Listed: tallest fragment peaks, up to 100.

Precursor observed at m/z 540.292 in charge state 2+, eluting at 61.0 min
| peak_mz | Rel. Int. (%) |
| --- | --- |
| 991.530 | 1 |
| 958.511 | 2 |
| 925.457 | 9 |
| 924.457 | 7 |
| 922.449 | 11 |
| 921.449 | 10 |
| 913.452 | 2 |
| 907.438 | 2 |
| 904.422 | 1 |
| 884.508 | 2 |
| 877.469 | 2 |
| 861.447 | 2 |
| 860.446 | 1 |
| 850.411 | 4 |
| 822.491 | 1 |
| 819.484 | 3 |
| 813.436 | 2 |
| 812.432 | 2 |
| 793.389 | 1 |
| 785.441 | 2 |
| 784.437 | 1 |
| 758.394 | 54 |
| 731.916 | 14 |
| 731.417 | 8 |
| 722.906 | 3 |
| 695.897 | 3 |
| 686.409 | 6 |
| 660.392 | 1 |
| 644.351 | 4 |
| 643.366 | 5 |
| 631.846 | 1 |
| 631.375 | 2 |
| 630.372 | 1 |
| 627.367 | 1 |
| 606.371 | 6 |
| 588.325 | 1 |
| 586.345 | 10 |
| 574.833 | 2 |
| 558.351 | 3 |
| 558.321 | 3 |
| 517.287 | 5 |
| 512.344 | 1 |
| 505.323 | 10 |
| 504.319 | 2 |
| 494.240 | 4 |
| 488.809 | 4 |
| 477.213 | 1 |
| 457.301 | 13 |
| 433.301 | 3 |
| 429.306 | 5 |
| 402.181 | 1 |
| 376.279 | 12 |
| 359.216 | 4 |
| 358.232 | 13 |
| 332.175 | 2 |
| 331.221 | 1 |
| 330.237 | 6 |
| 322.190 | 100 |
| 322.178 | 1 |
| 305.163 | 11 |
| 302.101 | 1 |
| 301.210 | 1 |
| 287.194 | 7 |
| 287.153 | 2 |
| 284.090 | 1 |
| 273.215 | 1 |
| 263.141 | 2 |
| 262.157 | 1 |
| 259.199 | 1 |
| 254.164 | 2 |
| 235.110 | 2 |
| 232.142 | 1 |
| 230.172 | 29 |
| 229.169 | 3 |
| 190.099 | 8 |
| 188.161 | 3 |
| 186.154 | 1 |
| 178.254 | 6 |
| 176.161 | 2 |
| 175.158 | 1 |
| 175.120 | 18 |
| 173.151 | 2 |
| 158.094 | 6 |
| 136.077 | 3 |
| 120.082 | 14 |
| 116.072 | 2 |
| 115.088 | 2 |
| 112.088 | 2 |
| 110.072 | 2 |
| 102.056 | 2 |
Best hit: (+229.16)-GAVEGDFR
Est. probability: 99%
Competing matches: -
Molecular formula: C44[13C]4H75N12[15N]O15
Theoretical neutral mass: 1078.5610 Da
Protein: ATP-dependent 6-phosphofructokinase (pfkA, B8FUE2)
Species: Desulfitobacterium hafniense
Peaks accounted for: y2 = 322.190; b6 = 758.394; tag ion = 230.172; y1 = 175.120; imm(F) = 120.082; b2 = 358.232; b3 = 457.301; y2-NH3 = 305.163; b4 = 586.345; b1 = 287.194; y1-NH3 = 158.094; a2 = 330.237; a3 = 429.306; b5 = 643.366; y4 = 494.240; a4 = 558.351; imm(R-NH3) = 112.088; imm(E) = 102.056; internal EGD = 302.101; internal EGD-H2O = 284.090; y7 = 793.389; y4-NH3 = 477.213; a1 = 259.199

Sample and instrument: The sample analysed here came from Desulfitobacterium hafniense DCB-2. Sample conditions: strain: DCB-2; material: cells; extract: OFF-Gel peptide fraction; fraction: 01. Digestion enzyme: trypsin. Spectra were acquired by HCD fragmentation; the instrument was Orbitrap Fusion Lumos.